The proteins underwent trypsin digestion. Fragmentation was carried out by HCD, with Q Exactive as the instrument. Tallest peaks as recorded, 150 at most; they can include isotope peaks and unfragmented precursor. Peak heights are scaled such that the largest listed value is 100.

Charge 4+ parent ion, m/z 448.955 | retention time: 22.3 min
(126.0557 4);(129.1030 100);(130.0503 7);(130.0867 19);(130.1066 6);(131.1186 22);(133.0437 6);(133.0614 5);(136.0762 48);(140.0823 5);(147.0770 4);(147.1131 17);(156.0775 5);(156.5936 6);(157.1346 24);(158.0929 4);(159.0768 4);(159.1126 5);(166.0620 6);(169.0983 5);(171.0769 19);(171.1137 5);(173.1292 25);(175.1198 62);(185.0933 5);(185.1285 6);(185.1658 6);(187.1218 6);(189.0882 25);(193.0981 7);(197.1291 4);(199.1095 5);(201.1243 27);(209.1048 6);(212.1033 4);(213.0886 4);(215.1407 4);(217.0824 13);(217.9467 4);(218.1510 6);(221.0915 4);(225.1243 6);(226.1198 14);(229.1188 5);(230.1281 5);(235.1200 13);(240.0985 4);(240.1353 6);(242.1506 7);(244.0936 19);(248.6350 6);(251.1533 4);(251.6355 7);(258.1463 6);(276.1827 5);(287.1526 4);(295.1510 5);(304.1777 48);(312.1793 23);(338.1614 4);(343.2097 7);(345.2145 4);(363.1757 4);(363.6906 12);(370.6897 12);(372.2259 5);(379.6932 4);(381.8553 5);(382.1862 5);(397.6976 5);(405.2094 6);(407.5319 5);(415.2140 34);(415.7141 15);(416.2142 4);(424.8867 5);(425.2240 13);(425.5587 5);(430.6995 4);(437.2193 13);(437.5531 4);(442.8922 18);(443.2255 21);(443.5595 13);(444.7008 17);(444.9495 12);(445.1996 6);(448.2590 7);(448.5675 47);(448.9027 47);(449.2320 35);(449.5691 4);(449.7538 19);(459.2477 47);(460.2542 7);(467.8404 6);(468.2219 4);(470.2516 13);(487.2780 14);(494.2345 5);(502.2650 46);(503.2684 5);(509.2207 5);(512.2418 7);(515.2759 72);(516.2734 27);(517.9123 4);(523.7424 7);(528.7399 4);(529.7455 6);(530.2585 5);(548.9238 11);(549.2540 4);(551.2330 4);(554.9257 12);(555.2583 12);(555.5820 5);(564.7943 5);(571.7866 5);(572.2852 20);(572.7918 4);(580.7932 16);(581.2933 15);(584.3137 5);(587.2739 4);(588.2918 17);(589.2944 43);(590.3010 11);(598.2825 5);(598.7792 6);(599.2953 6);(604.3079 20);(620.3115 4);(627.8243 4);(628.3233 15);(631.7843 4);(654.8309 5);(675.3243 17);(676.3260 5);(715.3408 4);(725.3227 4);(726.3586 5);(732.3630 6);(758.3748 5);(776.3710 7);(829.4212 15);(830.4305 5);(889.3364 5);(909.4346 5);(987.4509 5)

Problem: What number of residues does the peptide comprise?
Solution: Residue count: 15.

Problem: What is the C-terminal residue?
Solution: Arginine (R).

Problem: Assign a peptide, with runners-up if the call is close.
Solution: KSEGEHGYETSEFHR (prob. 0.99)

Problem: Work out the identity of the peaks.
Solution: Y immonium at 136.0762, y2²⁺ at 156.5936, y1-NH3 at 158.0929, y1 at 175.1198, b2-NH3 at 199.1095, y3²⁺ at 230.1281, y2-NH3 at 295.1510, y2 at 312.1793, b8²⁺ at 444.7008, b8²⁺ iso1 at 445.1996, y3 at 459.2477, y3 iso1 at 460.2542, b9²⁺ at 509.2207, b10-NH3²⁺ at 551.2330, y4 at 588.2918, y10²⁺ at 631.7843, y5 at 675.3243, y5 iso1 at 676.3260, b7 at 725.3227, y6 at 776.3710

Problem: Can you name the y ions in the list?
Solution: y1, y2, y3, y4, y5, y6 and y10.

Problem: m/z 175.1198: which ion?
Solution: m/z 175.1198, ion y1, the last residue (R), charge 1+.